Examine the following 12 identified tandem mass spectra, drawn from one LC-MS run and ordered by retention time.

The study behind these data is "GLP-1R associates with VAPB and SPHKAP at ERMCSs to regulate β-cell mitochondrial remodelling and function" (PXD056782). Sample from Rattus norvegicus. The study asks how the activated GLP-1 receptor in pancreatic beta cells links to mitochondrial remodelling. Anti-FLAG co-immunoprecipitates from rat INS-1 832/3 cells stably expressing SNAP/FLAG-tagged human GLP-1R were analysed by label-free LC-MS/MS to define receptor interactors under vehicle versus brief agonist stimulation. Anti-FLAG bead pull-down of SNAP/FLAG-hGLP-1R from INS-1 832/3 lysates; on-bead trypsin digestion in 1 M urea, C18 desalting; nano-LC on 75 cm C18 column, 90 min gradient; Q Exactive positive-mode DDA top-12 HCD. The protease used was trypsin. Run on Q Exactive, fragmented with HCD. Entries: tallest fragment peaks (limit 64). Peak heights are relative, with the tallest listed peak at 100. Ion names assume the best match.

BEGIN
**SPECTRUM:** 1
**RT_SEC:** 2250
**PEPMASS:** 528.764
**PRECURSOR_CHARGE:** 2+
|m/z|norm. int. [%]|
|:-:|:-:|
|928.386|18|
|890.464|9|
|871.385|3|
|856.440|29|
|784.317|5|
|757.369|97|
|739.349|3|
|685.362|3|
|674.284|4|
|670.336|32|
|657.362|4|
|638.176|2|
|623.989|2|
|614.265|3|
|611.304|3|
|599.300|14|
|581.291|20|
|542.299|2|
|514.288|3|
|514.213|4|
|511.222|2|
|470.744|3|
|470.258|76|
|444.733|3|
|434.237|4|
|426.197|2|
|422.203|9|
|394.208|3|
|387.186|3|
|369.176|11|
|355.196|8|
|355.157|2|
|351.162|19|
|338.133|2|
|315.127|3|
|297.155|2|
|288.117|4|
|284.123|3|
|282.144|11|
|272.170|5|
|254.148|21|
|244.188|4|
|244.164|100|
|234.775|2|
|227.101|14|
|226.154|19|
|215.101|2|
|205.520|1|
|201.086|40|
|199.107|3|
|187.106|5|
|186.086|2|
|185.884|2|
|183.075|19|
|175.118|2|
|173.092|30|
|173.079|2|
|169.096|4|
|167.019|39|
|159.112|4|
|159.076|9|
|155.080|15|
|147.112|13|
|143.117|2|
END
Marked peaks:
y1	147.112
y2	244.164
y4	470.258
y5	599.300
y6	670.336
y7	757.369
y8	856.440
b2	201.086
b4	387.186
y2-H2O	226.154
y3-H2O	355.196
y5-H2O	581.291
b2-H2O	183.075
b3-H2O	282.144
b4-H2O	369.176
a2	173.092
internal-SA	159.076
internal-VS-CO	159.112
internal-VS-H2O	169.096
internal-VS	187.106
internal-EP-CO	199.107
internal-EP	227.101
internal-SAE	288.117
Peptide: EAVSAEPEPK - near certain, 99%

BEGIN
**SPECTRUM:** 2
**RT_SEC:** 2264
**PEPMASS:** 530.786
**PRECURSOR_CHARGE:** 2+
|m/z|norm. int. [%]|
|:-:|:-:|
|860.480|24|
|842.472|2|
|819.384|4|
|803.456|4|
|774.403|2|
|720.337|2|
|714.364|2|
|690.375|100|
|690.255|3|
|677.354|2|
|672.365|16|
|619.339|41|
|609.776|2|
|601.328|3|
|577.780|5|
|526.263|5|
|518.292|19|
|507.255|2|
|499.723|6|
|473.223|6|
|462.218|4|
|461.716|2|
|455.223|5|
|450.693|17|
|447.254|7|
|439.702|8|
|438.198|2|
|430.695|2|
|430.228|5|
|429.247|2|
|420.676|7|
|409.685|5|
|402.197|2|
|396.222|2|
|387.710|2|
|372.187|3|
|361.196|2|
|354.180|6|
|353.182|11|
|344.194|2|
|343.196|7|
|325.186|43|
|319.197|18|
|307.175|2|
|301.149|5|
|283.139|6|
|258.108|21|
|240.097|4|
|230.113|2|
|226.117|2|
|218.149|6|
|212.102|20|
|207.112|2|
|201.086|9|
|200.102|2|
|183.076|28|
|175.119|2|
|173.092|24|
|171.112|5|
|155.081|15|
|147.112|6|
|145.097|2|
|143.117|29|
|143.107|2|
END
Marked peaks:
y1	147.112
y2	218.149
y3	319.197
y4	447.254
y5	518.292
y6	619.339
y7	690.375
y8	803.456
y9	860.480
b2	201.086
b3	258.108
y4-H2O	429.247
y4-NH3	430.228
y6-H2O	601.328
y7-H2O	672.365
y9-H2O	842.472
b2-H2O	183.076
b3-H2O	240.097
b4-H2O	353.182
a2	173.092
a3	230.113
internal-GI-CO	143.117
internal-GI	171.112
internal-AQ	200.102
internal-TAQ-H2O	283.139
internal-TAQ	301.149
internal-GIAT	343.196
internal-ATAQ	372.187
internal-TAQT	402.197
Peptide: EAGIATAQTAK - near certain, 99%

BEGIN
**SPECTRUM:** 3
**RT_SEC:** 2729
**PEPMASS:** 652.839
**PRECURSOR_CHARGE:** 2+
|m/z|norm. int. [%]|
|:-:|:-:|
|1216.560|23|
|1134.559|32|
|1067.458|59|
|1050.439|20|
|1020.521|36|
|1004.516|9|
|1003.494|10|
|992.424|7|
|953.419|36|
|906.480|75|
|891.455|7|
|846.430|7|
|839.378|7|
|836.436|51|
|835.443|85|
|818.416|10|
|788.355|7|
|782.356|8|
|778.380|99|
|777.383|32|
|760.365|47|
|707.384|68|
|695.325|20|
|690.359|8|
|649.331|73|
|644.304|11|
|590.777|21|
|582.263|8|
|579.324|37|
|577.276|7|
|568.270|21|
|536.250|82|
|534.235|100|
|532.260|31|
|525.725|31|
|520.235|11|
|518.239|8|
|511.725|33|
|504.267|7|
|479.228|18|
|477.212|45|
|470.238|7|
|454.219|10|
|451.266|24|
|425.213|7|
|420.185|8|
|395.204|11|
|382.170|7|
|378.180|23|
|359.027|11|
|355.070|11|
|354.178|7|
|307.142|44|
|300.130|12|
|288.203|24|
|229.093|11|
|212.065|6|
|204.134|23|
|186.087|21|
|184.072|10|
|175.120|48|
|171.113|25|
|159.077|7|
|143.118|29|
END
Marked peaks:
y1	175.120
y2	288.203
y3	451.266
y4	579.324
y5	707.384
y6	835.443
y7	906.480
y8	1020.521
y9	1134.559
b2	171.113
b5	470.238
y5-NH3	690.359
y6-NH3	818.416
y8-NH3	1003.494
b4-NH3	382.170
a2	143.118
internal-ANN	300.130
internal-QQY	420.185
Peptide: VANNAQQQYLR - near certain, 99%
Likely interfering peptide: TGVHHYSGNNIELGTACGK (3+), giving b2 159.077, y2 204.134, y3 307.142, y4 378.180, b4 395.204, y5 479.228, b5 532.260, y6 536.250, y7 649.331, b6 695.325, y8 778.380, b7 782.356, b8 839.378, y9 891.455, b9 953.419, b10 1067.458

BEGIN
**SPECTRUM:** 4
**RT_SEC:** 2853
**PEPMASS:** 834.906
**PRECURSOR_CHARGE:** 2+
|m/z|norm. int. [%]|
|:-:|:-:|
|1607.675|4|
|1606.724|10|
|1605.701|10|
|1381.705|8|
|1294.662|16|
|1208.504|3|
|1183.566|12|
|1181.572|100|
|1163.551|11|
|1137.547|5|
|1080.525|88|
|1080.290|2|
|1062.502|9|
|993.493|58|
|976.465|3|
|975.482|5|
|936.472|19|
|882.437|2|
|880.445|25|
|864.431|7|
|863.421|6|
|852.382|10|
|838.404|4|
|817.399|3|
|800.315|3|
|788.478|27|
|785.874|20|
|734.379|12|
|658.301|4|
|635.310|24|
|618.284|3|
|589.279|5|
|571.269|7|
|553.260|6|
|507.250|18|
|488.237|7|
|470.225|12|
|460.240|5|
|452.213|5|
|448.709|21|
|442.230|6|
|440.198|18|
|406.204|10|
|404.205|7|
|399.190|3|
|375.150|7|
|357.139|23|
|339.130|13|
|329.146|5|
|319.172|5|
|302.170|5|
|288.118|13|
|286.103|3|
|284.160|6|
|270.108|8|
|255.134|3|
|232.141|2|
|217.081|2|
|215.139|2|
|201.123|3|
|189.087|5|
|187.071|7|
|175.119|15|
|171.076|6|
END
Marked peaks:
y1	175.119
y2	232.141
y3	319.172
y4	406.204
y5	507.250
y6	635.310
y7	734.379
y9	936.472
y10	993.493
y11	1080.525
y12	1181.572
y13	1294.662
b2	187.071
b3	288.118
b4	375.150
b5	488.237
b6	589.279
y6-NH3	618.284
y10-H2O	975.482
y10-NH3	976.465
b3-H2O	270.108
b4-H2O	357.139
b5-H2O	470.225
b6-H2O	571.269
b7-H2O	658.301
a5	460.240
internal-TS-H2O	171.076
internal-TS	189.087
internal-SL	201.123
internal-LT	215.139
internal-DT	217.081
internal-TSL-H2O	284.160
internal-TSL	302.170
Peptide: ADTSLTSGTTVQTSSGR - near certain, 99%

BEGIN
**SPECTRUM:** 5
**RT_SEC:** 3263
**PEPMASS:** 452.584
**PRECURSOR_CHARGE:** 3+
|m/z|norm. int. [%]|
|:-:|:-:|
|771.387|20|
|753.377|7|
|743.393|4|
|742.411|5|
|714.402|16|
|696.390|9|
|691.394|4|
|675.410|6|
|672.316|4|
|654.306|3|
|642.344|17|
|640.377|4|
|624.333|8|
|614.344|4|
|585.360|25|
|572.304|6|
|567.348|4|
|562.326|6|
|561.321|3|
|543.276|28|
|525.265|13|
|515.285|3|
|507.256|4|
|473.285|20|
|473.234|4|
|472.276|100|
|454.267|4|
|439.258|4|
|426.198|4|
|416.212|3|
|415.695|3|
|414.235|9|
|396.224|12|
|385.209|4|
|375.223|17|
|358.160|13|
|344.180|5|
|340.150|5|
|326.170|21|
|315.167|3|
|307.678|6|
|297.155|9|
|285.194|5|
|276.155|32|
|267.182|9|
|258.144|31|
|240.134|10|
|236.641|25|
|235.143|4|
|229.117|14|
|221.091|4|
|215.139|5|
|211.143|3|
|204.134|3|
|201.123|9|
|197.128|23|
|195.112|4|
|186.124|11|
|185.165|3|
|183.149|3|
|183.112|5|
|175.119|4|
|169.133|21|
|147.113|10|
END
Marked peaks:
y1	147.113
y2	276.155
y3	375.223
y4	472.276
y4^2	236.641
y5	585.360
y6	714.402
b2	186.124
b3	285.194
b4	414.235
b5	543.276
b6	642.344
b7	771.387
y2-H2O	258.144
y4-H2O	454.267
y5-H2O	567.348
y6-H2O	696.390
b3-H2O	267.182
b4-H2O	396.224
b5-H2O	525.265
b6-H2O	624.333
b7-H2O	753.377
a5	515.285
a7	743.393
internal-PV-CO	169.133
internal-LP-CO	183.149
internal-PV	197.128
internal-VE-CO	201.123
internal-LP	211.143
internal-VE	229.117
internal-PVE	326.170
internal-VEE-H2O	340.150
internal-VEE	358.160
internal-VELP	439.258
Peptide: GKVEEVELPVEK - near certain, 99%

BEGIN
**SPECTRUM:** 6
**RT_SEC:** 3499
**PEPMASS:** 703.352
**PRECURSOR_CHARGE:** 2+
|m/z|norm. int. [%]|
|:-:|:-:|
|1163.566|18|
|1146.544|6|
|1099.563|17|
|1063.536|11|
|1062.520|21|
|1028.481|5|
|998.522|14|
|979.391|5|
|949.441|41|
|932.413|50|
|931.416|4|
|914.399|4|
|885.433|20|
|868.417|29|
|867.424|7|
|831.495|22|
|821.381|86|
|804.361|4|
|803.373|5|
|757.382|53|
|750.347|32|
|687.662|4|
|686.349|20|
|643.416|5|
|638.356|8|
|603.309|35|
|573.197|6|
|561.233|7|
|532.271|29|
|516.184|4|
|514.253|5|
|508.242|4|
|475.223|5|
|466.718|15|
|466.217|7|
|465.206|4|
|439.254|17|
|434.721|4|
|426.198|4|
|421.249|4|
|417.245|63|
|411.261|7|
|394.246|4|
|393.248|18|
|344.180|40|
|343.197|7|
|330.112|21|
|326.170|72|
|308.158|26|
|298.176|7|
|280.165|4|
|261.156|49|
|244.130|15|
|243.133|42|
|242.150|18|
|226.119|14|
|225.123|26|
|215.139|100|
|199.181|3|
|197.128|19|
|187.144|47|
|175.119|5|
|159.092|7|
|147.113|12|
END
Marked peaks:
y1	147.113
y2	261.156
y4	417.245
y5	532.271
y6	603.309
y7	750.347
y8	821.381
y9	949.441
y9^2	475.223
y10	1062.520
y11	1163.566
b2	243.133
b3	344.180
y2-NH3	244.130
y3-NH3	343.197
y7-CH4SO	686.349
y8-CH4SO	757.382
y8-H2O	803.373
y8-NH3	804.361
y9-NH3	932.413
y9-H2O^2	466.217
y10-CH4SO	998.522
y11-NH3	1146.544
b2-H2O	225.123
b3-H2O	326.170
b4-H2O	439.254
b6-H2O	638.356
a2	215.139
internal-LQ	242.150
Peptide: ELTLQAM[Oxidation]ADGVNK - near certain, 99%

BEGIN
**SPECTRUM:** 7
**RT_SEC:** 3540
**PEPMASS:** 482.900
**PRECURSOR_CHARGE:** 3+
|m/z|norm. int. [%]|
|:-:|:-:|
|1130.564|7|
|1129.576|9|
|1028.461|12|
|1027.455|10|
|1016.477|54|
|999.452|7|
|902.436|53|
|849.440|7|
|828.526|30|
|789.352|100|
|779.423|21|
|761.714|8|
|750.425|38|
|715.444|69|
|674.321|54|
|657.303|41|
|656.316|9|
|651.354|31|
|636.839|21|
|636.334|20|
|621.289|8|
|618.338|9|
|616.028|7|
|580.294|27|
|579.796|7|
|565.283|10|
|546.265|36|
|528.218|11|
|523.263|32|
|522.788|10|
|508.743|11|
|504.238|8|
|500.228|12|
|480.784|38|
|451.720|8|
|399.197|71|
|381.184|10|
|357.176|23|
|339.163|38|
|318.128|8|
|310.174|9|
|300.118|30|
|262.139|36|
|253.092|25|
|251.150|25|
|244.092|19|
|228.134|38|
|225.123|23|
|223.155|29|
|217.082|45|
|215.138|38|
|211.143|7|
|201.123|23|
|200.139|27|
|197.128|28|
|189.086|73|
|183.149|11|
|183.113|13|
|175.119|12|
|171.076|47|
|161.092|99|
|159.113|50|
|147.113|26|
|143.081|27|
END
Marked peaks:
y1	147.113
y2	262.139
y3	399.197
y4	546.265
y5	674.321
y6	789.352
y7	902.436
y7^2	451.720
y8	1016.477
y8^2	508.743
y9^2	565.283
b2	189.086
b3	318.128
y3-H2O	381.184
y5-H2O	656.316
y5-NH3	657.303
y8-NH3	999.452
y8-NH3^2	500.228
y10-NH3^2	621.289
b2-H2O	171.076
b3-H2O	300.118
a2	161.092
internal-LN-CO	200.139
internal-SE	217.082
internal-LN	228.134
internal-DQ	244.092
internal-HD	253.092
internal-ELN-H2O	339.163
internal-ELN	357.176
internal-DQFH	528.218
Peptide: TSELNLDQFHDK - near certain, 99%

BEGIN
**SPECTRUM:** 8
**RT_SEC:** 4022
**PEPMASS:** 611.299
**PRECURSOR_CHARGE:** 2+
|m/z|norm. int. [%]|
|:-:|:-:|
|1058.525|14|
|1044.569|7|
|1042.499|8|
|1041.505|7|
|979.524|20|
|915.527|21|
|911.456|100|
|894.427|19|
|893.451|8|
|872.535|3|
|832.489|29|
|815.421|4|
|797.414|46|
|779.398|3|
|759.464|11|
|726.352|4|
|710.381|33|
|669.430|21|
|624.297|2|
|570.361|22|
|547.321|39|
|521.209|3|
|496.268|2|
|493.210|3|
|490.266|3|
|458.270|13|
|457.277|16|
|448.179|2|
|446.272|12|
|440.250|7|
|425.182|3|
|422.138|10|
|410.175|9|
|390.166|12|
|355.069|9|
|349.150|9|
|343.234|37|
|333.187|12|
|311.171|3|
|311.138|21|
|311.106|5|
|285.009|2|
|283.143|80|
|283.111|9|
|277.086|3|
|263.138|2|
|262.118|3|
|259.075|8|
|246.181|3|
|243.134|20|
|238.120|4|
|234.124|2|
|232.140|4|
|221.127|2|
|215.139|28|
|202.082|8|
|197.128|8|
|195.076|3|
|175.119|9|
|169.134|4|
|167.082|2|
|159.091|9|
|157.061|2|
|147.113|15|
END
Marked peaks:
y1	175.119
y2	232.140
y3	333.187
y4	446.272
y5	547.321
y6	710.381
y7	797.414
y8	911.456
y9	1058.525
b2	311.138
b3	425.182
y7-H2O	779.398
y8-H2O	893.451
y8-NH3	894.427
y9-NH3	1041.505
a2	283.143
internal-TL-H2O	197.128
internal-NS	202.082
internal-TL	215.139
internal-FN-CO	234.124
internal-FN	262.118
internal-FNS	349.150
y9-NH3 iso1	1042.499
Peptide: YFNSYTLTGR - near certain, 99%
Likely interfering peptide: LEM[Oxidation]YVLNPVK (2+), giving y1 147.113, b2 243.134, y2 246.181, y3 343.234, b3 390.166, y4 457.277, y5 570.361, y6 669.430, y7 832.489, y8 979.524

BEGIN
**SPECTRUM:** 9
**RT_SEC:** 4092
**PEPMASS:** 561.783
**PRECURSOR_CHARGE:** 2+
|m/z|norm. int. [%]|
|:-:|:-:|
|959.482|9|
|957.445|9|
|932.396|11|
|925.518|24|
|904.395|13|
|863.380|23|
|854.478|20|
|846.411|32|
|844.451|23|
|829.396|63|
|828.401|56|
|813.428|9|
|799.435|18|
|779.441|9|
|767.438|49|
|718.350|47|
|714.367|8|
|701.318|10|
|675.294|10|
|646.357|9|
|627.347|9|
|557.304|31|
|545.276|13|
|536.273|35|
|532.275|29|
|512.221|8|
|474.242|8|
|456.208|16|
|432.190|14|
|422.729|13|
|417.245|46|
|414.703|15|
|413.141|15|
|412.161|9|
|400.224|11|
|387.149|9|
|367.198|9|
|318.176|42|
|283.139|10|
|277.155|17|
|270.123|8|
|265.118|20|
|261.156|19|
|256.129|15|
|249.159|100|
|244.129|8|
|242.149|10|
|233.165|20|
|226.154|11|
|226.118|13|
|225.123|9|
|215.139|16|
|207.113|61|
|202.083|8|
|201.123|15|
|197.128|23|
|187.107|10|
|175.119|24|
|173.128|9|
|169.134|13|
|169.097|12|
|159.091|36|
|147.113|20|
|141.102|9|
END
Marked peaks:
y1	147.113
y2	261.156
y3	318.176
y4	417.245
y5	532.275
y6	718.350
y7	846.411
b2	277.155
y2-NH3	244.129
y4-NH3	400.224
y6-NH3	701.318
y7-H2O	828.401
y7-H2O^2	414.703
a2	249.159
internal-LQ	242.149
imm W	159.091
Peptide: YLQWDVGNK - near certain, 99%

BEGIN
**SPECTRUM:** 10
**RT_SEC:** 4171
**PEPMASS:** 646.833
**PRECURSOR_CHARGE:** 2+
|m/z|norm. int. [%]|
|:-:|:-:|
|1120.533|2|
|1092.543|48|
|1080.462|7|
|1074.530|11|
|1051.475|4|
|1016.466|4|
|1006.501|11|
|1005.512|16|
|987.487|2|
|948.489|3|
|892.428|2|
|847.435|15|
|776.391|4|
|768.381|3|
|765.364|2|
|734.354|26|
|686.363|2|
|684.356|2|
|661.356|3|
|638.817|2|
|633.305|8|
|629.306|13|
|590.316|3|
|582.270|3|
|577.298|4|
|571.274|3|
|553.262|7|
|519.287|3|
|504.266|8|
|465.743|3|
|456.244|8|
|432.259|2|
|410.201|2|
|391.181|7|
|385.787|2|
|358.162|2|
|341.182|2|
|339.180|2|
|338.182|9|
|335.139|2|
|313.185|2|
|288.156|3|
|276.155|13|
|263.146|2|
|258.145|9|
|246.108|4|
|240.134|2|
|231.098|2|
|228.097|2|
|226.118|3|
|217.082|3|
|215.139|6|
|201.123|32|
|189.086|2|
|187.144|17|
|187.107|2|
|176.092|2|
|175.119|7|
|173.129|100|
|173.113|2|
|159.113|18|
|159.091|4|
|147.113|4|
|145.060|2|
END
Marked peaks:
y1	147.113
y2	276.155
y3	391.181
y4	504.266
y5	633.305
y6	734.354
y7	847.435
y8	948.489
y9	1005.512
y10	1092.543
b2	201.123
b3	288.156
y2-H2O	258.145
y8-H2O^2	465.743
y9-H2O	987.487
y10-H2O	1074.530
a2	173.129
internal-SG	145.060
internal-TL-CO	187.144
internal-TL	215.139
internal-SGT-H2O	228.097
internal-TE	231.098
internal-SGT	246.108
internal-ELD	358.162
Peptide: SLSGTLTELDEK - near certain, 99%

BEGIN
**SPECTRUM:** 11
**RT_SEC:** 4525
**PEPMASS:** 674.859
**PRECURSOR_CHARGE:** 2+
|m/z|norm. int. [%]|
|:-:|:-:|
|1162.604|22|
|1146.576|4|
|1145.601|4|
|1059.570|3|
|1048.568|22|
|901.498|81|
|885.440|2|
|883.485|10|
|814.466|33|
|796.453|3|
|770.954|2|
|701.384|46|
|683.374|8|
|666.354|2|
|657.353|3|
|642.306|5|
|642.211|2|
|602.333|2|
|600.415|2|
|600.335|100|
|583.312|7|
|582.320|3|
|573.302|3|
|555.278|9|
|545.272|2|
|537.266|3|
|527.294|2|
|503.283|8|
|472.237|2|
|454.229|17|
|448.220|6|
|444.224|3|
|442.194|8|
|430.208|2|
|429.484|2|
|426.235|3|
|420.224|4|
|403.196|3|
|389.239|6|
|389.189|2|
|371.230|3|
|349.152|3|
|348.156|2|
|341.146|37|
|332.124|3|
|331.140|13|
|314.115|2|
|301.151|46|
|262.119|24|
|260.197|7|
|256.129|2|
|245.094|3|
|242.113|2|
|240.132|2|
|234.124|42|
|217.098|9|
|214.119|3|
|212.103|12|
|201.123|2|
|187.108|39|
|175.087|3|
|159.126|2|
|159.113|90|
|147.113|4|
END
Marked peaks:
y1	147.113
y2	260.197
y3	389.239
y4	503.283
y5	600.335
y6	701.384
y7	814.466
y8	901.498
y9	1048.568
y10	1162.604
b2	187.108
b3	301.151
b4	448.220
y3-H2O	371.230
y5-H2O	582.320
y5-NH3	583.312
y6-H2O	683.374
y7-H2O	796.453
y8-H2O	883.485
b4-H2O	430.208
a2	159.113
a4	420.224
internal-SL	201.123
internal-PN	212.103
internal-VN	214.119
internal-NF-CO	234.124
internal-NF	262.119
internal-NFS-H2O	331.140
internal-PNE	341.146
internal-NFS	349.152
internal-LTPN	426.235
internal-TPNE	442.194
internal-PNEI	454.229
Peptide: SVNFSLTPNEIK - near certain, 99%

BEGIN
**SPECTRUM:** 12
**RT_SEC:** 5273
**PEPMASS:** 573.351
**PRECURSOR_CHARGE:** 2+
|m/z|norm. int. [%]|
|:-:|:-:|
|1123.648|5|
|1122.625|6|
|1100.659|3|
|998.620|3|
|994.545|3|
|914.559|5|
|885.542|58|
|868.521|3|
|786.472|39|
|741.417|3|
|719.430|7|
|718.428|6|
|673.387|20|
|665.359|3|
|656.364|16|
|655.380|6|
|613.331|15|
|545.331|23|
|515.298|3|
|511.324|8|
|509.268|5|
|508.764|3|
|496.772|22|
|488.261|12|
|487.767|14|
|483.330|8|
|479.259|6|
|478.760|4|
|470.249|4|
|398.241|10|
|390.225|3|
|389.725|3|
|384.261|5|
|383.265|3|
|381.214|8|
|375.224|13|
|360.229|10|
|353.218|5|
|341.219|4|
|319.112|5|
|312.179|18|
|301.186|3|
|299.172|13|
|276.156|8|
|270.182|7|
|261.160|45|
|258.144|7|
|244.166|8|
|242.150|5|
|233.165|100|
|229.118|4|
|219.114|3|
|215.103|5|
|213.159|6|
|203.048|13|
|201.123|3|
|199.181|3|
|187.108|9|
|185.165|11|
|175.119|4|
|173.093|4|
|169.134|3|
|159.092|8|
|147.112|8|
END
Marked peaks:
y1	147.112
y2	276.156
y3	375.224
y5	545.331
y6	673.387
y7	786.472
y8	885.542
y9	998.620
b2	261.160
b3	360.229
y2-H2O	258.144
y6-H2O	655.380
y6-NH3	656.364
y8-NH3	868.521
a2	233.165
internal-IV-CO	185.165
internal-VE-CO	201.123
internal-IV	213.159
internal-VE	229.118
internal-LQ	242.150
internal-GLV	270.182
internal-LQG	299.172
internal-VLQ	341.219
internal-VLQG	398.241
Peptide: FIVLQGLVEK - near certain, 99%